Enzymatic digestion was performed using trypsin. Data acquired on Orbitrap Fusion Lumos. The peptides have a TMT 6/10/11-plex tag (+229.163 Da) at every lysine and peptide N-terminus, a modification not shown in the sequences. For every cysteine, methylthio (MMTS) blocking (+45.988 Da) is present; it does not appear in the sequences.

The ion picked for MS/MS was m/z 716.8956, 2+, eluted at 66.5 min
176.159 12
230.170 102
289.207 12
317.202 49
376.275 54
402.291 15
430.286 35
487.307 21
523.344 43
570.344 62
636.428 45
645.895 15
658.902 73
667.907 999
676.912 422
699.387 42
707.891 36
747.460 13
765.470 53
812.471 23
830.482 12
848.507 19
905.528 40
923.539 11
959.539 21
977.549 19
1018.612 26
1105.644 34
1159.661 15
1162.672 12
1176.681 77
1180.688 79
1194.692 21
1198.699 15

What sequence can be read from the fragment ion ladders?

The precursor ion at m/z 716.8956 carries charge 2+, so its neutral mass is 1431.777 Da.

y series (read from the C-terminus; start 19.018, water plus a proton):
y1 376.275: +357.257 = K(+229.16)
y2 523.344: +147.069 = F
y3 636.428: +113.084 = L/I
y4 765.470: +129.042 = E
From the last y ion to the intact peptide (MH+): 667.31 = a gap, not read here

From the N-terminus, the b series, with one proton (1.007) as its origin:
b1 317.202: +316.195 = S with the terminal +229.16
b2 430.286: +113.084 = L/I
b3 487.307: +57.021 = G

Between the cleavages of b 487.307 and y 765.470, by the precursor mass: 181.01 = T(+79.97)

Sequence matched: SLGT(ph)ELFK (theoretical mass 1431.778 Da). The ladders do not distinguish L from I.

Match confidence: 0.99
Interpreted peaks: 667.907 -> parent-H3PO4++ | 230.170 -> intact tag | 570.344 -> b4-H3PO4 | 376.275 -> y1 | 765.470 -> y4 | 317.202 -> b1 | 636.428 -> y3 | 523.344 -> y2 | 699.387 -> b5-H3PO4 | 905.528 -> y6-H3PO4 | 707.891 -> parent-H2O++ | 430.286 -> b2 | 1018.612 -> y7-H3PO4 | 812.471 -> b6-H3PO4 | 959.539 -> b7-H3PO4 | 487.307 -> b3 | 848.507 -> y5-H3PO4 | 402.291 -> a2 | 747.460 -> y4-H2O | 289.207 -> a1